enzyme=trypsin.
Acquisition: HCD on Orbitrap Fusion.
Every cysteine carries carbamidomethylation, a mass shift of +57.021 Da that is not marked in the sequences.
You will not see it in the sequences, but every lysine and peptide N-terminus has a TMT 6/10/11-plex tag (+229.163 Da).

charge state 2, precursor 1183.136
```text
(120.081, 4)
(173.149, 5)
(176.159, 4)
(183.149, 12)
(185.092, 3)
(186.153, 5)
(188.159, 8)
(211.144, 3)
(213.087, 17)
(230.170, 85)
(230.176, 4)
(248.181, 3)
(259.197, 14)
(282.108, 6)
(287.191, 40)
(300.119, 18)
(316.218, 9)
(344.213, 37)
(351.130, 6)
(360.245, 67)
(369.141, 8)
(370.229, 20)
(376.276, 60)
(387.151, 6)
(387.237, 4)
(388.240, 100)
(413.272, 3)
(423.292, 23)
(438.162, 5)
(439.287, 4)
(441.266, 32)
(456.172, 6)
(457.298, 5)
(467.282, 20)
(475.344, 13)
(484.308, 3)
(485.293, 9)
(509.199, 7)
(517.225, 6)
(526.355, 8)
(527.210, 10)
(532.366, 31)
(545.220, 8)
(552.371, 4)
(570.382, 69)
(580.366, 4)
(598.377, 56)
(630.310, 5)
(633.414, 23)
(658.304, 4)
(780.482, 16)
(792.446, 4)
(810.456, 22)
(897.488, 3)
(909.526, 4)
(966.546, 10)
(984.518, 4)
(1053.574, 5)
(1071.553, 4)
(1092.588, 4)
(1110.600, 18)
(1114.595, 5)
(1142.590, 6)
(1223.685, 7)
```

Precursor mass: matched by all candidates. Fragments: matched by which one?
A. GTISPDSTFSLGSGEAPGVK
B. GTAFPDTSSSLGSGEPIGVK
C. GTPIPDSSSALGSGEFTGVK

Answer C: GTPIPDSSSALGSGEFTGVK. b and y ions matched to peaks: 5 for A, 5 for B and 19 for C.

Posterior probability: 0.99
Fragment ions: 120.081 is Imm-F, 183.149 is PI-CO internal, 185.092 is PD-CO internal, 211.144 is PI internal, 213.087 is PD internal, 230.170 is cleaved tag, 259.197 is a1, 282.108 is PDS-H2O internal, 287.191 is b1, 300.119 is PDS internal, 360.245 is a2, 370.229 is b2-H2O, 376.276 is y1, 387.151 is PDSS internal, 388.240 is b2, 457.298 is a3, 467.282 is b3-H2O, 475.344 is y2, 485.293 is b3, 532.366 is y3, 545.220 is PDSSSA internal, 570.382 is a4, 580.366 is b4-H2O, 598.377 is b4, 633.414 is y4, 780.482 is y5, 792.446 is b6-H2O, 810.456 is b6, 897.488 is b7, 909.526 is y6, 966.546 is y7, 984.518 is b8, 1053.574 is y8, 1071.553 is b9, 1092.588 is y9-H2O, 1110.600 is y9, 1114.595 is a10, 1142.590 is b10, 1223.685 is y10